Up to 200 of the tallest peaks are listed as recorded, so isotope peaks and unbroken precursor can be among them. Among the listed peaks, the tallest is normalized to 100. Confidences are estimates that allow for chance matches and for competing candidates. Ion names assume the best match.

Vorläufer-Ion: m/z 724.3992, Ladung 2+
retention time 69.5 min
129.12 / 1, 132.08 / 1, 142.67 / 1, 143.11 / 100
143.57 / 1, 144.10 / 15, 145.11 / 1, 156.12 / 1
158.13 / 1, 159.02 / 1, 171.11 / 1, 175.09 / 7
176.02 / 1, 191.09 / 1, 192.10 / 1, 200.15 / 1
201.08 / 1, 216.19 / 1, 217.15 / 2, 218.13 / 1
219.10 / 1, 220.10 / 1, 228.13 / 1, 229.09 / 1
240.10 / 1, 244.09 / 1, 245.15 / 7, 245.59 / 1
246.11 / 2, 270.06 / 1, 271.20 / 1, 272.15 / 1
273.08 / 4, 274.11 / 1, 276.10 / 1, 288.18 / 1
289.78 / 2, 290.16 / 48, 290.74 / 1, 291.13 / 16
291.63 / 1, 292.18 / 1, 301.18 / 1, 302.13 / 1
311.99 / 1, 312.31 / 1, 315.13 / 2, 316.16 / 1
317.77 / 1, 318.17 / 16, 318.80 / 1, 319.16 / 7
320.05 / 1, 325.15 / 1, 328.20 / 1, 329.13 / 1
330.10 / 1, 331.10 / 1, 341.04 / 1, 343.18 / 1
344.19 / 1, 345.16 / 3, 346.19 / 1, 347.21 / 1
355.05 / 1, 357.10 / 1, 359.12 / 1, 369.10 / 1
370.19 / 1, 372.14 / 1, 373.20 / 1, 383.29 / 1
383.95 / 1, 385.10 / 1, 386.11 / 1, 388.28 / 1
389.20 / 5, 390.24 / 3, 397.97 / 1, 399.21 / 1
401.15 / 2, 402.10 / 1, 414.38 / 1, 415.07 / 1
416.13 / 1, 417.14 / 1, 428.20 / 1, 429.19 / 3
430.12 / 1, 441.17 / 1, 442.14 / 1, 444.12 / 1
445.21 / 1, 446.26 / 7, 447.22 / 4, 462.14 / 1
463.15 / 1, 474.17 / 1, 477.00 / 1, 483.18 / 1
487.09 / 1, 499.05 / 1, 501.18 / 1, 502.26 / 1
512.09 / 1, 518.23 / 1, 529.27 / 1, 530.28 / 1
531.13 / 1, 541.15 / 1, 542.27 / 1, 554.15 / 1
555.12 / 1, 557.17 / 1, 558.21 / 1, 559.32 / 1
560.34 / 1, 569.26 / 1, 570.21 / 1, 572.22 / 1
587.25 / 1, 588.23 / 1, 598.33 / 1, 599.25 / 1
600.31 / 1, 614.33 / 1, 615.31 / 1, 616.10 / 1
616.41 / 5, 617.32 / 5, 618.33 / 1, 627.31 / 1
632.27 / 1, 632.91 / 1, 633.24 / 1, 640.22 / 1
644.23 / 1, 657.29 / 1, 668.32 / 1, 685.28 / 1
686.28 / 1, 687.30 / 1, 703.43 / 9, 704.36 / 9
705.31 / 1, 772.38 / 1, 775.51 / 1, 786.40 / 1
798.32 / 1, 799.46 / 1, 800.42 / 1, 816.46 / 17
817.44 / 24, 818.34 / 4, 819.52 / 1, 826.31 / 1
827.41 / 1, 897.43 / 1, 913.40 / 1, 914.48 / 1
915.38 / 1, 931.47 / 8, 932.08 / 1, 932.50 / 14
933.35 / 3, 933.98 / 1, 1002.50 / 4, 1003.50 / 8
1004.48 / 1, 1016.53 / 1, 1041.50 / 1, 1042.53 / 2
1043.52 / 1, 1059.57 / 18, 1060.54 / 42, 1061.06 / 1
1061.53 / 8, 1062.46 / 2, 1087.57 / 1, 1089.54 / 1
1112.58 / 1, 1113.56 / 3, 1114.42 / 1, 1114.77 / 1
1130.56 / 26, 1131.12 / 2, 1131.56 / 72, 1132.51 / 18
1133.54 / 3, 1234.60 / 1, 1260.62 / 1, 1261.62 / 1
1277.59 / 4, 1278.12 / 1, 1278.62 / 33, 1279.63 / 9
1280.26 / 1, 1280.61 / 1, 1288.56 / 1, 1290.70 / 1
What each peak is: y1 at 175.09 | y3 at 345.16 | y6 at 616.41 | y7 at 703.43 | y8 at 816.46 | y9 at 931.47 | y11 at 1059.57 | y12 at 1130.56 | y13 at 1277.59 | b2 at 318.17 | b3 at 389.20 | y11-NH3 at 1042.53 | y12-NH3 at 1113.56 | a1 at 143.11 | a2 at 290.16 | y11-NH3 isotope at 1043.52 | y12-NH3 isotope at 1114.42
Candidates, best first:
- (cam)-IFAGADLSGITGIR - high
Chemical formula: C64H106N18O20
Precursor error: +0.5 ppm
Bond coverage: 9 of 13
Order not shown by the fragments: G4-A5, G9-T11, G12-I13

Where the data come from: The protease used was trypsin. The peptide ions were fragmented by HCD. MS2 resolution: low (0.5 m/z tolerance).